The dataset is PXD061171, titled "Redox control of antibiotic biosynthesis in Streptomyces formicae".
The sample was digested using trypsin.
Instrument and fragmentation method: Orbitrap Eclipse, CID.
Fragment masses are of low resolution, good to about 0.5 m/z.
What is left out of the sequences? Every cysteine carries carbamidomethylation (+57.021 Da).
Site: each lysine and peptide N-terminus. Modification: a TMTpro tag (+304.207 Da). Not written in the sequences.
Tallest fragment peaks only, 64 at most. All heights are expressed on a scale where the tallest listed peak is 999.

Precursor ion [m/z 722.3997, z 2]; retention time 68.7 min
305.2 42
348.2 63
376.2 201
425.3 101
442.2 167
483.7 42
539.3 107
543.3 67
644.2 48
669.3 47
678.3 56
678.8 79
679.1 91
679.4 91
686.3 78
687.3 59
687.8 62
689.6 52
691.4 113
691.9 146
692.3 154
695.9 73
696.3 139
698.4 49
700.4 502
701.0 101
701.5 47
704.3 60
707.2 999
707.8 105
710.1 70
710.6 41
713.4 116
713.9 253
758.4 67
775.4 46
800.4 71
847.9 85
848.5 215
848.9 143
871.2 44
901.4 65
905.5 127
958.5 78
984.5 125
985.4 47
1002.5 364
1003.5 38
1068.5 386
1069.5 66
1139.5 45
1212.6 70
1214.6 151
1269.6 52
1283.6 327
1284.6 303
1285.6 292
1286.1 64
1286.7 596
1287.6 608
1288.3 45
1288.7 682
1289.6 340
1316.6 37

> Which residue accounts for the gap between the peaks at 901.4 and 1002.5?
With a residue mass of 101.0, threonine (T) matches the gap of 101.1.

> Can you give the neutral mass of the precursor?
1442.785 Da, found by subtracting 1.00728 from the m/z and multiplying the difference by 2.

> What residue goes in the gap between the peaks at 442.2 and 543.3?
The spacing comes out at 101.1. That corresponds to threonine (T), residue mass 101.0.

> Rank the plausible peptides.
AYFNTTPLGR, probability 99%

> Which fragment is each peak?
348.2 (a1) | 376.2 (b1) | 425.3 (y4-17) | 442.2 (y4) | 539.3 (b2) | 543.3 (y5) | 644.2 (y6) | 669.3 (b3-17) | 686.3 (b3) | 713.4 (prec-18(2+)) | 758.4 (y7) | 800.4 (b4) | 901.4 (b5) | 905.5 (y8) | 984.5 (b6-18) | 1002.5 (b6) | 1003.5 (b6+i) | 1068.5 (y9) | 1069.5 (y9+i) | 1212.6 (b8) | 1269.6 (b9)

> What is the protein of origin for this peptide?
Argininosuccinate synthase (argG, A0A291QN92), residues 98 to 107.